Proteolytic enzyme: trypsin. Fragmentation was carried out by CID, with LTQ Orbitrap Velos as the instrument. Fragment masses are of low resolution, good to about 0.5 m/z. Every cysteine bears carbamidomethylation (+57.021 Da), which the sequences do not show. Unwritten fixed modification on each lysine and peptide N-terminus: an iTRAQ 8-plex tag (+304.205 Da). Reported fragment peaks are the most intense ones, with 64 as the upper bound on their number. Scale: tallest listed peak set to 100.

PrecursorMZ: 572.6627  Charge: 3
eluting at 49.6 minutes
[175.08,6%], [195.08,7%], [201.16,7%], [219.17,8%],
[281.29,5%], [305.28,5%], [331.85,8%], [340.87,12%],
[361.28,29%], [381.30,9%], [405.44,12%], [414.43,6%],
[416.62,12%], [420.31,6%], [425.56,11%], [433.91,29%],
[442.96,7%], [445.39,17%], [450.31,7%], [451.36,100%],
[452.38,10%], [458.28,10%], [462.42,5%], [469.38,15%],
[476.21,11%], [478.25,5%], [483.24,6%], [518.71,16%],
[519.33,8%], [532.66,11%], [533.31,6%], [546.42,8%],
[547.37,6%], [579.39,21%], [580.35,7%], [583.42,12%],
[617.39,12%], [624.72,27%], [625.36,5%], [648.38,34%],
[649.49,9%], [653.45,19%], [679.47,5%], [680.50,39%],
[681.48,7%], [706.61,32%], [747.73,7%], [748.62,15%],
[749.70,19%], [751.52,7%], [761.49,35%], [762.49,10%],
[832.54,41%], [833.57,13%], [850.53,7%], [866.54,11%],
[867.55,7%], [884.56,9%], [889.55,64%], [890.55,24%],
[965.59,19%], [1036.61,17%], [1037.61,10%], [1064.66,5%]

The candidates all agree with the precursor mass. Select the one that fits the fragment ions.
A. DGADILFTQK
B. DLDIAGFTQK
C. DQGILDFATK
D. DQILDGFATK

B: DLDIAGFTQK. How many b and y ions match? 9 for A, 15 for B, 4 for C and 5 for D.

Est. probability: 99%
Matched peaks: 451.36 = y1 | 889.55 = b6 | 832.54 = b5 | 680.50 = y3 | 761.49 = b4 | 648.38 = b3 | 433.91 = y5-H2O²⁺ | 890.55 = b6 13C | 579.39 = y2 | 1036.61 = b7 | 445.39 = b6²⁺ | 518.71 = b7²⁺ | 469.38 = y6-H2O²⁺ | 833.57 = b5 13C | 340.87 = y3²⁺ | 583.42 = y8-H2O²⁺ | 866.54 = y5-H2O | 762.49 = b4 13C | 452.38 = y1 13C | 1037.61 = b7 13C | 649.49 = b3 13C | 884.56 = y5 | 381.30 = b4²⁺ | 681.48 = y3 13C | 442.96 = y5²⁺ | 580.35 = y2 13C | 533.31 = b2 | 414.43 = y4²⁺ | 420.31 = b1 | 478.25 = y6²⁺